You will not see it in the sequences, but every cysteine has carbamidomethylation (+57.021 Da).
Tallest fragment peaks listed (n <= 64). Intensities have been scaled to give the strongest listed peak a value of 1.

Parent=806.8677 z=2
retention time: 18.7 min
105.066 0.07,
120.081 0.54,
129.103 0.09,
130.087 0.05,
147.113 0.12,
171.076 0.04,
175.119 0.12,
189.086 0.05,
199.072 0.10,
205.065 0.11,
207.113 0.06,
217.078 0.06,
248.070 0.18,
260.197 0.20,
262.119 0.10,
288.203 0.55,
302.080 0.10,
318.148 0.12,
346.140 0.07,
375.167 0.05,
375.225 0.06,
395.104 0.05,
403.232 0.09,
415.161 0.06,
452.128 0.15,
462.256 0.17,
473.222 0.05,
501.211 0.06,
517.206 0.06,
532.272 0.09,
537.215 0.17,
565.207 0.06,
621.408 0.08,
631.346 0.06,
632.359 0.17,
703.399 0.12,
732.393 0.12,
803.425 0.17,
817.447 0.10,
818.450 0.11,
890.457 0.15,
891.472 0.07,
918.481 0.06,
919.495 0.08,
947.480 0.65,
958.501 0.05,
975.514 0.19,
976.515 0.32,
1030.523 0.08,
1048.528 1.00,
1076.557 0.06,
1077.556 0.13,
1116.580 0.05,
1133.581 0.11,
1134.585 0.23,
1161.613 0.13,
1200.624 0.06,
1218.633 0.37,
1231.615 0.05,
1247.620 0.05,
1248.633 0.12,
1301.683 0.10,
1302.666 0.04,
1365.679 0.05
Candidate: SCM(ox)GLTGSATVEDLR, very strong, 99%
Calculated mass: 1611.7233 Da; Mass error: -1.5 ppm; Share of listed intensity explained: 51%; Bonds covered: 13 of 14; Source protein: Inosine-5'-monophosphate dehydrogenase (guaB, Q9KTW3)
Interpreted peaks:
175.119 y1
205.065 internal M(ox)G
248.070 b2
288.203 y2
318.148 internal M(ox)GL
395.104 b3
403.232 y3
452.128 b4
501.211 b5-CH4SO
532.272 y4
537.215 a5
565.207 b5
631.346 y5
732.393 y6
803.425 y7
890.457 y8
947.480 y9
1030.523 y10-H2O
1048.528 y10
1161.613 y11
1200.624 y12-H2O
1218.633 y12
1365.679 y13

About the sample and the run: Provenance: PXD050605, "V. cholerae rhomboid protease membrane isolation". Taxon: Vibrio cholerae O1 biovar El Tor str. N16961. Conditions of this sample: strain: N16961; material: membrane fraction; fraction: gel band 10. Protease used: trypsin. The data come from Orbitrap Fusion Lumos.